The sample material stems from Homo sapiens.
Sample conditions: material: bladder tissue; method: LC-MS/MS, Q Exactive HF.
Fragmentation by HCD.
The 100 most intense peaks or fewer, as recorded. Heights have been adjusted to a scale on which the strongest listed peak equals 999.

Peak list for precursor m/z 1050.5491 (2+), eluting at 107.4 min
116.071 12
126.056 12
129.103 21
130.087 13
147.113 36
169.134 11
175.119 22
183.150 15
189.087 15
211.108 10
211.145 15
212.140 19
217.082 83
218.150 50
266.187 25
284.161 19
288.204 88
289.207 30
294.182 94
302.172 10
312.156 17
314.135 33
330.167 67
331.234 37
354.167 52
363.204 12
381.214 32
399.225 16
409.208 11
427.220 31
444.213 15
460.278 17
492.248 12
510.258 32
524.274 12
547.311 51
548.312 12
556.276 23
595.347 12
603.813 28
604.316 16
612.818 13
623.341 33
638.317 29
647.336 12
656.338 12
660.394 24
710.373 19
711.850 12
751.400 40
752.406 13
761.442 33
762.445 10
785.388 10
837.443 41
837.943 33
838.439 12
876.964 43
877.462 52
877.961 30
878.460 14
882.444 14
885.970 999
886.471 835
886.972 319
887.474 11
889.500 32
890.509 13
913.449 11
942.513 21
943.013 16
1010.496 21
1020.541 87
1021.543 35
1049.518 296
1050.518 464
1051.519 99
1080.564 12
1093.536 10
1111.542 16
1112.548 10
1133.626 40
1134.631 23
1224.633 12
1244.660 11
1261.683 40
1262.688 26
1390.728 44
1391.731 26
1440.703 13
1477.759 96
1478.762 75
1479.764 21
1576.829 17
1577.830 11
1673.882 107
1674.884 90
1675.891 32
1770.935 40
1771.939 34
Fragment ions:
m/z 147.113: y1
m/z 218.150: y2
m/z 331.234: y3
m/z 460.278: y4
m/z 547.311: y5
m/z 660.394: y6
m/z 761.442: y7
m/z 889.500: y8
m/z 1020.541: y9
m/z 1133.626: y10
m/z 1261.683: y11
m/z 1390.728: y12
m/z 1477.759: y13
m/z 1576.829: y14
m/z 1673.882: y15
m/z 837.443: y15(2+)
m/z 1770.935: y16
m/z 885.970: y16(2+)
m/z 942.513: y17(2+)
m/z 217.082: b2
m/z 330.167: b3
m/z 427.220: b4
m/z 524.274: b5
m/z 623.341: b6
m/z 710.373: b7
m/z 1080.564: b10
m/z 1440.703: b13
m/z 129.103: y1-H2O
m/z 130.087: y1-NH3
m/z 1244.660: y11-NH3
m/z 876.964: y16-H2O(2+)
m/z 877.462: y16-NH3(2+)
m/z 312.156: b3-H2O
m/z 409.208: b4-H2O
m/z 189.087: a2
m/z 302.172: a3
m/z 399.225: a4
m/z 595.347: a6
m/z 183.150: internal-LP-CO
m/z 211.145: internal-LP
m/z 284.161: internal-PVS
m/z 294.182: internal-PPV
m/z 381.214: internal-PPVS
m/z 444.213: internal-VSEQ
m/z 510.258: internal-PPVSE
m/z 638.317: internal-PPVSEQ
m/z 548.312: y5 13C
m/z 762.445: y7 13C
m/z 837.943: y15(2+) 13C
m/z 838.439: y15(2+) 13C2
m/z 877.961: y16-NH3(2+) 13C
m/z 878.460: y16-NH3(2+) 13C2
m/z 886.471: y16(2+) 13C
m/z 886.972: y16(2+) 13C2
m/z 887.474: y16(2+) 13C3
m/z 890.509: y8 13C
m/z 943.013: y17(2+) 13C
m/z 1021.543: y9 13C
m/z 1134.631: y10 13C
m/z 1262.688: y11 13C
m/z 1391.731: y12 13C
m/z 1478.762: y13 13C
m/z 1479.764: y13 13C2
m/z 1577.830: y14 13C
m/z 1674.884: y15 13C
m/z 1675.891: y15 13C2
m/z 1771.939: y16 13C
Interpretation: TDLPPVSEQIMQTLSELAK (confidence 0.99)
Modifications: none; Elemental formula: C91H154N22O32S; Calculated mass: 2099.0820 Da; Precursor mass error: +0.8 ppm; Explained intensity: 74%; Protein: Exocyst complex component 4 (EXOC4, Q96A65); Protein positions: 747-765; Species: Homo sapiens